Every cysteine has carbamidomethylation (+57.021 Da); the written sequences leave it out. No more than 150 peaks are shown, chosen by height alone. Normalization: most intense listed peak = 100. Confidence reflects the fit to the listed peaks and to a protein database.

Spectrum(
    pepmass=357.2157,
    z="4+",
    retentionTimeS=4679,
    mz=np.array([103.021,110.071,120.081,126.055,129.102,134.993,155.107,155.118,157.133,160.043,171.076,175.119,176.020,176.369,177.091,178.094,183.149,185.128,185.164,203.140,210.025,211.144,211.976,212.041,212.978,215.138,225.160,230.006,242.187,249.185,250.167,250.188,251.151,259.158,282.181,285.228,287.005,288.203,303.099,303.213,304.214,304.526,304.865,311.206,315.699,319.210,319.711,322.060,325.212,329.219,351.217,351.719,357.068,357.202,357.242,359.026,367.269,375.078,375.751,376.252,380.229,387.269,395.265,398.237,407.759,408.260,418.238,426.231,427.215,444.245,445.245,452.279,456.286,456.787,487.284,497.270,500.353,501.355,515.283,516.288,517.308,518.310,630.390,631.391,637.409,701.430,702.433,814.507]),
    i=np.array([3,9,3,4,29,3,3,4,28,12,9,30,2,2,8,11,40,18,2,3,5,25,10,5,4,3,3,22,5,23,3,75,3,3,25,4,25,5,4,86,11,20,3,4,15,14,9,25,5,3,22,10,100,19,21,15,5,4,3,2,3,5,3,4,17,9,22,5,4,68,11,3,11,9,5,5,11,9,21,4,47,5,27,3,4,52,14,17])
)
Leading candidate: KLSDAPLAIVDKR (high)
Precursor mass error: -1.0 ppm | Matched intensity: 56% | Order not fixed by the main ion series: K1-L2
Peaks accounted for: 303.213 (y2), 444.245 (b4), 701.430 (y6), 517.308 (y4), 183.149 (internal-PL-CO), 175.119 (y1), 157.133 (internal-LA-CO), 630.390 (y5), 211.144 (internal-PL), 282.181 (internal-APL), 418.238 (y3), 351.217 (y6++), 515.283 (b5), 304.526 (y8+++), 185.128 (internal-LA), 407.759 (y7++), 814.507 (y7), 315.699 (y5++), 702.433 (y6 13C), 456.286 (y8++), 445.245 (b4 13C), 304.214 (y2 13C), 351.719 (y6++ 13C), 408.260 (y7++ 13C), 456.787 (y8++ 13C), 487.284 (a5), 426.231 (b4-H2O), 518.310 (y4 13C), 497.270 (b5-H2O), 242.187 (b2), 427.215 (b4-NH3), 311.206 (b3-H2O), 516.288 (b5 13C), 395.265 (internal-PLAI), 631.391 (y5 13C), 329.219 (b3), 259.158 (y4++), 225.160 (b2-NH3)

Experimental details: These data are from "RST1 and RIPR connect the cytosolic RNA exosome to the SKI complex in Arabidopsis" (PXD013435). The origin of the sample is Arabidopsis thaliana. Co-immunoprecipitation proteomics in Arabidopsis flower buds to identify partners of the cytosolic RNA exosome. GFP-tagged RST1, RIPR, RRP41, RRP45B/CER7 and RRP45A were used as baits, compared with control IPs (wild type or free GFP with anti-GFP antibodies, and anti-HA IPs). Sample details: strain: Col-0; material: flower buds. The digestion used trypsin. The spectra were recorded on Q Exactive.